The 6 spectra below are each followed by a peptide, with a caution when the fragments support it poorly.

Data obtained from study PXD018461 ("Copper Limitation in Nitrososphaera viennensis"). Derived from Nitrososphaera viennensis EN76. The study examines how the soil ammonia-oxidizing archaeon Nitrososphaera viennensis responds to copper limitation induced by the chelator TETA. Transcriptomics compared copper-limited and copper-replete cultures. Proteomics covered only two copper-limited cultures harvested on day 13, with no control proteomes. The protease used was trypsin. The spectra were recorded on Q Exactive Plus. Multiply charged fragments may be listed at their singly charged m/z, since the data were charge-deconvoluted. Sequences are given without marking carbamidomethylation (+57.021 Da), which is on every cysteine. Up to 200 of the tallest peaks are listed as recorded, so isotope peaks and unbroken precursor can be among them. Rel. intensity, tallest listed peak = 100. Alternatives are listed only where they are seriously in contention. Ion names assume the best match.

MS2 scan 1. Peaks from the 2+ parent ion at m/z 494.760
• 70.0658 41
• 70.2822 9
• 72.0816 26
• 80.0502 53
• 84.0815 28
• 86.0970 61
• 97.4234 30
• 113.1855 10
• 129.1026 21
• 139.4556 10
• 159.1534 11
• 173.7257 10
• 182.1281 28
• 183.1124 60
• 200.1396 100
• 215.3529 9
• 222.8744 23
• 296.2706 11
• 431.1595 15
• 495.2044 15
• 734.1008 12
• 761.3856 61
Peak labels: 761.3856 = y7, 129.1026 = y1-H2O, 200.1396 = a2, 431.1595 = PSMD internal, 70.0658 = imm. P, 72.0816 = imm. V, 84.0815 = imm. K-NH3, 86.0970 = imm. L/I
Likeliest peptide: QVPSMDLAK (tentative)

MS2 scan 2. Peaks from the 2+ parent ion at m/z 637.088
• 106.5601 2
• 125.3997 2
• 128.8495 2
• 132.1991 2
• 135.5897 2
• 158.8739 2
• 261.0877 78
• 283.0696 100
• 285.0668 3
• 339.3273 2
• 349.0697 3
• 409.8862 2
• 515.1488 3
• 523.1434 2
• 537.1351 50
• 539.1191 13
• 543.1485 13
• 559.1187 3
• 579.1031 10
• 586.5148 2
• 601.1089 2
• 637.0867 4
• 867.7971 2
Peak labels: no assignments
Likeliest peptide: no reliable match

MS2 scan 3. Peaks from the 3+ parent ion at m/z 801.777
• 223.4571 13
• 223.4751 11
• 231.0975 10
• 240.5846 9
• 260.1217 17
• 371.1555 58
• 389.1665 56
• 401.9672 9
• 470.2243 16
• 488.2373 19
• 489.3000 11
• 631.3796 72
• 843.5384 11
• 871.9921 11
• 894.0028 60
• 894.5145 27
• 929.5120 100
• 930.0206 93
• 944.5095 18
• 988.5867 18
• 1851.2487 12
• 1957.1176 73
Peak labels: no assignments
Likeliest peptide: no reliable match

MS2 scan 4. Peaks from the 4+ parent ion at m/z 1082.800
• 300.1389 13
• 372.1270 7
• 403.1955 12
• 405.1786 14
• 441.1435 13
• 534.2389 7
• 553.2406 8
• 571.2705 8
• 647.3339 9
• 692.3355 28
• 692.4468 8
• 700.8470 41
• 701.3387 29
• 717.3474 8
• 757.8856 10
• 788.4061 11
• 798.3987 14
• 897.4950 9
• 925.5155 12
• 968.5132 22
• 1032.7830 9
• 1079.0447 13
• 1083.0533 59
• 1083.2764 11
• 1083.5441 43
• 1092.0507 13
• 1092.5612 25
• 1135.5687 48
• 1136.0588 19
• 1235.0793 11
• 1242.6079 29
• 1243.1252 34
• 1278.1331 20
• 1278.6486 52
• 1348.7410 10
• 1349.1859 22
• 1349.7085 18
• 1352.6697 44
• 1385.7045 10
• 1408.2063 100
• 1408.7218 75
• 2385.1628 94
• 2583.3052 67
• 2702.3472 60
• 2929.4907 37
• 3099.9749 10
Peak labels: 1092.0507 = y18(2+), 1135.5687 = y19(2+) +S, 2385.1628 = y20 +D, 1242.6079 = y21(2+) +V, 1278.1331 = y22(2+) +A, 2702.3472 = y23 +F, 1408.2063 = y24(2+) +L, 717.3474 = b6, 788.4061 = b7 +A, 700.8470 = b13(2+), 968.5132 = y8-H2O, 372.1270 = b3-NH3, 692.3355 = b13-NH3(2+), 1092.5612 = y18(2+) iso1
Likeliest peptide: QMESLKAQDIANAILFAVDSPHYVNVNEIMLRPTSQER (fairly confident)
Residues the ladder does not order: Q1-K6, Q8-A13, P21-R38

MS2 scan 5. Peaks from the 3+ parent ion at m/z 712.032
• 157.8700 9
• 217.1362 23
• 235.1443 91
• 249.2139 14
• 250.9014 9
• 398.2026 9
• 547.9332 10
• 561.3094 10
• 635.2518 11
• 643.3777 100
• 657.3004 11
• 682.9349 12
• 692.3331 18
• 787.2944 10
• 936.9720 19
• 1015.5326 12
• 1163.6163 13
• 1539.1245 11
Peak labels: 643.3777 = y6, 1015.5326 = y10, 235.1443 = a2, 398.2026 = PTAQ internal
Likeliest peptide: VYSDLEKHFSGIDPTAQVK (tentative)

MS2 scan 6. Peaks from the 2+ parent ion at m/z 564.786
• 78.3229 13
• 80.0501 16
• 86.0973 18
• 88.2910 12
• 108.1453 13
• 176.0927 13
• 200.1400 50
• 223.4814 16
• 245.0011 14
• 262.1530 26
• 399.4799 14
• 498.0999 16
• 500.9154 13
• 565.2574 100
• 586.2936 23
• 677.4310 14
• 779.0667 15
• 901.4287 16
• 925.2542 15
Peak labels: 586.2936 = y5, 901.4287 = y8 +DTV, 200.1400 = a2, 86.0973 = imm. L/I
Likeliest peptide: NIDTVPENAR (tentative)